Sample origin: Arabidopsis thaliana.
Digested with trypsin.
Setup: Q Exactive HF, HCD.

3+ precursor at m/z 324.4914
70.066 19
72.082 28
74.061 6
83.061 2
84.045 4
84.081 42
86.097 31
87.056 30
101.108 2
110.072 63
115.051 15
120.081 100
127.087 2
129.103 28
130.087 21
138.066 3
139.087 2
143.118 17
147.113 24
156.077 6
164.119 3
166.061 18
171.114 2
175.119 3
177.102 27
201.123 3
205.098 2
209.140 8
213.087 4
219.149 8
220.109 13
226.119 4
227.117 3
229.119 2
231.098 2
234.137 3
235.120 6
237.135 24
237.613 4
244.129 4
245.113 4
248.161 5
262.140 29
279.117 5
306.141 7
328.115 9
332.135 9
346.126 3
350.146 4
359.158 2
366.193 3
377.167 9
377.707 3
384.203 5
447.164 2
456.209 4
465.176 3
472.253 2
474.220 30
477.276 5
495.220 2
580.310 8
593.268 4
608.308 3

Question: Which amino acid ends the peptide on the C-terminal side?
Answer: Lysine (K)

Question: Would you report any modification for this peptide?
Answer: No reportable modification.

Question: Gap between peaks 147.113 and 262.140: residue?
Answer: Here the gap is 115.027, a match for aspartate (D) with its residue mass of 115.027.

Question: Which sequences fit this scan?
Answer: GGFVHPDDK - 0.99

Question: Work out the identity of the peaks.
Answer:
| m/z | ion |
|---|---|
| 120.081 | imm F |
| 110.072 | imm H |
| 84.081 | imm K-NH3 |
| 474.220 | y4 |
| 87.056 | a2 |
| 262.140 | y2 |
| 129.103 | y1-H2O |
| 72.082 | imm V |
| 177.102 | internal GF-CO |
| 237.135 | internal VH |
| 147.113 | y1 |
| 130.087 | y1-NH3 |
| 70.066 | imm P |
| 115.051 | b2 |
| 377.167 | y3 |
| 328.115 | internal PDD |
| 209.140 | internal VH-CO |
| 306.141 | y5++ |
| 235.120 | internal HP |
| 74.061 | y1++ |
| 384.203 | internal FVH |
| 456.209 | y4-H2O |
| 244.129 | y2-H2O |
| 213.087 | internal PD |
| 350.146 | internal HPD |
| 593.268 | y5-H2O |
| 237.613 | y4++ |
| 245.113 | y2-NH3 |
| 465.176 | internal HPDD |
| 205.098 | internal GF |
| 101.108 | imm K |
| 359.158 | y3-H2O |

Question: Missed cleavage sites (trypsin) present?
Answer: None.

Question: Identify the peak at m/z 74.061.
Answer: The ion at m/z 74.061 is y1++, corresponding to the last residue (K), charge 2+.

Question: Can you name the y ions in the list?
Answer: y1, y2, y3, y4 and y5.